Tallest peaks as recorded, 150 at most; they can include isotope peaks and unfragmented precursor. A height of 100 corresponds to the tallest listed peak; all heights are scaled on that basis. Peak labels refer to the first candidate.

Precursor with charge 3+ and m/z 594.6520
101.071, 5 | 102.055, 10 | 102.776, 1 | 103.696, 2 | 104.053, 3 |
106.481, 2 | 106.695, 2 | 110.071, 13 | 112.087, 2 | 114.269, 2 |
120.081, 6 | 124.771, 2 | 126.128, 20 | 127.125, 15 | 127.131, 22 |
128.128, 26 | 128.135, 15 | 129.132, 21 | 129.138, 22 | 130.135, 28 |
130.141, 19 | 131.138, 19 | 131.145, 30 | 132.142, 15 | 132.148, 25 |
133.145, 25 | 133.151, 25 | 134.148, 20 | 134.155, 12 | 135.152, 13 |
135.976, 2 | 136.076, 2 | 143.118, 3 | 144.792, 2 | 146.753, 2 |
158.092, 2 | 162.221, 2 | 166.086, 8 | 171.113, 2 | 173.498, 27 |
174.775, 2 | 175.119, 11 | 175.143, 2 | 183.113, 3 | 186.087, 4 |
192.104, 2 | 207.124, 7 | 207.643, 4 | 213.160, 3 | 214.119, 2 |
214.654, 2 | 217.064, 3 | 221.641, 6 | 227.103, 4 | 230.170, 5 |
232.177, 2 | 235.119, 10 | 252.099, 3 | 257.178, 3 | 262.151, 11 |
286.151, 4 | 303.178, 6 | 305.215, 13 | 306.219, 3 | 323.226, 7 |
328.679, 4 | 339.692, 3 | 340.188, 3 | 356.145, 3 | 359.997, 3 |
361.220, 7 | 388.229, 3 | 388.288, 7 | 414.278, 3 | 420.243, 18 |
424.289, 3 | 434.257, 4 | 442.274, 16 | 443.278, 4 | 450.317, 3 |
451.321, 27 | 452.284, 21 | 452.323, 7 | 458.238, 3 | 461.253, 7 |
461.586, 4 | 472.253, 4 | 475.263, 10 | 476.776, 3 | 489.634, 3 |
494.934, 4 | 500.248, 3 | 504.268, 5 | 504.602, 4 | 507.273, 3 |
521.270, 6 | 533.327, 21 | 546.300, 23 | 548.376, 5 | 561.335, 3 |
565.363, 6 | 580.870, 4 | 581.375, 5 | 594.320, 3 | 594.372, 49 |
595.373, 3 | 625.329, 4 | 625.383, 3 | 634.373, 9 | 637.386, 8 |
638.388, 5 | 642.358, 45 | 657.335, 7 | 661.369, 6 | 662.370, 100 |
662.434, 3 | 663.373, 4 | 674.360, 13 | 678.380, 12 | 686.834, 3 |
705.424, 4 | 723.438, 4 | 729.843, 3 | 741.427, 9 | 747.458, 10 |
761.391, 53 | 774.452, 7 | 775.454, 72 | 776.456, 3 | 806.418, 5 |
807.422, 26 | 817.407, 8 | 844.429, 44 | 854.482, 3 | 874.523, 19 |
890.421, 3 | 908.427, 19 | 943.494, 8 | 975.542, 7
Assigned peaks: 175.119 [y1], 262.151 [y2], 361.220 [y3], 475.263 [y4], 546.300 [y5], 674.360 [y6], 761.391 [y7], 908.427 [y8], 420.243 [b1], 533.327 [b2], 662.370 [b3], 775.454 [b4], 874.523 [b5], 158.092 [y1-17], 458.238 [y4-17], 657.335 [y6-17], 328.679 [y6-18(2+)], 844.429 [y8-64], 890.421 [y8-18], 943.494 [y9-64], 634.373 [a3], 747.458 [a4], 186.087 [int. AN], 213.160 [int. LV], 214.119 [int. NV], 101.071 [immonium Q], 102.055 [immonium E], 104.053 [immonium M], 112.087 [immonium R-17], 305.215 [whole tag], 126.128 [reporter ion], 127.125 [reporter ion], 127.131 [reporter ion], 128.128 [reporter ion], 128.135 [reporter ion], 129.132 [reporter ion], 129.138 [reporter ion], 130.135 [reporter ion], 130.141 [reporter ion], 131.138 [reporter ion], 131.145 [reporter ion], 132.142 [reporter ion], 132.148 [reporter ion], 133.145 [reporter ion], 133.151 [reporter ion], 134.148 [reporter ion], 134.155 [reporter ion], 135.152 [reporter ion], 306.219 [whole tag iso1], 663.373 [b3 iso1], 776.456 [b4 iso1]
Best hit: (+304.21)-DIELVM(+15.99)SQANVSR
How sure: 99%
PTMs: a TMTpro tag on the N-terminus and oxidation on M6
Share of listed intensity explained: 62%
Observed mass: 1780.934 Da

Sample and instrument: Organism of origin: Mus musculus. Protein cleavage by trypsin. Instrument: Orbitrap Fusion, HCD.